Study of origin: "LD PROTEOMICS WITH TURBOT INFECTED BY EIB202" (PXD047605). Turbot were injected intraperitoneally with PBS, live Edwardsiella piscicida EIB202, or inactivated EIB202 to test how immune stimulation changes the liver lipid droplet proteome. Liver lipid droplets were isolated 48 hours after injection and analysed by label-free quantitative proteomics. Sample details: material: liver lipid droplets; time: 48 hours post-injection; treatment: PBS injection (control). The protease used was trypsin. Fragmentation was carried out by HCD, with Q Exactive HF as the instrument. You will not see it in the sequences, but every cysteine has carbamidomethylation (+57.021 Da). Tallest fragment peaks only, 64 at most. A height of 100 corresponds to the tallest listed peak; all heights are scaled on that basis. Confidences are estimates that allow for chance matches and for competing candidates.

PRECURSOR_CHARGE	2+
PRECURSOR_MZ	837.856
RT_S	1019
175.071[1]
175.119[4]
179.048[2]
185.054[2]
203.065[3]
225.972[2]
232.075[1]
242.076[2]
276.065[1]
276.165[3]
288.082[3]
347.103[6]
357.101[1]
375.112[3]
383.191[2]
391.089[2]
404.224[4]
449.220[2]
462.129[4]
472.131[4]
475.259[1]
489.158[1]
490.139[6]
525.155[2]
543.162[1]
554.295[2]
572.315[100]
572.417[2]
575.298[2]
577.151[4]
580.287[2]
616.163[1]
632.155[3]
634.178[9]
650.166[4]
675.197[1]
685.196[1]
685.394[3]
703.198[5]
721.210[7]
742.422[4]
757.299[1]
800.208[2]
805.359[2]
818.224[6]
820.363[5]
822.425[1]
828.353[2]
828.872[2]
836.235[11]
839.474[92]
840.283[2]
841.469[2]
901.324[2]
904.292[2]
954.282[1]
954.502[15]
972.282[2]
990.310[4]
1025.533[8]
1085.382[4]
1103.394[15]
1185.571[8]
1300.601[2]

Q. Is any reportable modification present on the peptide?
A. Yes, the following: deamidation on N4.

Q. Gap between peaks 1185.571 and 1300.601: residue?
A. A gap of 115.030 fits aspartate (D), residue mass 115.027.

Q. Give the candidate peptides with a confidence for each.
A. DSGN(deam)DCADPGIPAGATR
Posterior probability: 99%

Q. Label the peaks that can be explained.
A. 175.071: a2, 175.119: y1, 185.054: b2-H2O, 203.065: b2, 232.075: internal CA, 242.076: b3-H2O, 276.065: internal DC, 276.165: y2, 288.082: internal GN(deam)D, 347.103: internal DCA, 357.101: b4-H2O, 375.112: b4, 383.191: internal DPGI, 391.089: internal N(deam)DC, 404.224: y4, 462.129: internal N(deam)DCA, 472.131: b5-H2O, 475.259: y5, 490.139: b5, 554.295: y6-H2O, 572.315: y6, 632.155: b6-H2O, 650.166: b6, 685.394: y7, 703.198: b7-H2O, 721.210: b7, 742.422: y8, 818.224: b8-H2O, 836.235: b8, 839.474: y9, 954.502: y10, 972.282: b10-H2O, 990.310: b10, 1025.533: y11, 1085.382: b11-H2O, 1103.394: b11, 1185.571: y12, 1300.601: y13

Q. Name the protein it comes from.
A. C3/C5 convertase (LOC118301188, A0A8D3ADK6), residues 160 to 176; the same sequence is also encoded elsewhere (other genes: 1).

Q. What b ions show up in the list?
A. b2, b4, b5, b6, b7, b8, b10 and b11.

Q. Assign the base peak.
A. Peak at m/z 572.315, assigned y6: the last 6 residues (PAGATR), charge 1+.

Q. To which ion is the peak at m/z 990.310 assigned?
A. Ion: b10. m/z: 990.310. Corresponds to the first 10 residues (DSGNDCADPG), charge 1+.